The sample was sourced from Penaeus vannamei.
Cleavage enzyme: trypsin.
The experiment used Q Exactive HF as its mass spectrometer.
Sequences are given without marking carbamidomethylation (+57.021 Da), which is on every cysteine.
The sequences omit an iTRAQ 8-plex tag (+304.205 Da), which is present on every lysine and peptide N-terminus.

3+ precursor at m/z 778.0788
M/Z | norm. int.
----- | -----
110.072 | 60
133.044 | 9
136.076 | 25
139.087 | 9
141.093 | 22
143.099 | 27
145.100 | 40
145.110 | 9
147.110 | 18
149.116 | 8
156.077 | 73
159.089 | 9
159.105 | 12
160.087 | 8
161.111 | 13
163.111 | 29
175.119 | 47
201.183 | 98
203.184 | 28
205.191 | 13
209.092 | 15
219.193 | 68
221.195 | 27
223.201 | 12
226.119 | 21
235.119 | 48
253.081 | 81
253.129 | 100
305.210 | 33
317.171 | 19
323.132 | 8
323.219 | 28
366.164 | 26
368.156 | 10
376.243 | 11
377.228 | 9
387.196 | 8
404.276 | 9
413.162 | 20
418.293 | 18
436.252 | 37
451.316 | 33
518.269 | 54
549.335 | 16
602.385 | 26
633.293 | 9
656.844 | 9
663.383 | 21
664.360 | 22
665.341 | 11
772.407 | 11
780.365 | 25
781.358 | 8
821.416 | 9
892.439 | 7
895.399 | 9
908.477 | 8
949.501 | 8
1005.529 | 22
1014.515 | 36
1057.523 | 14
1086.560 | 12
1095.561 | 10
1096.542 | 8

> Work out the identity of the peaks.
175.119 y1, 436.252 b1, 518.269 y5, 549.335 b2, 633.293 y6, 663.383 b3, 664.360 y9^2, 772.407 precursor-NH3^3, 780.365 y7, 892.439 y13^2, 895.399 y8, 1005.529 b6

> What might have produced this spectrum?
MLNLNDKDFDASANR
Chance of being right: 99%
Close rivals: n/a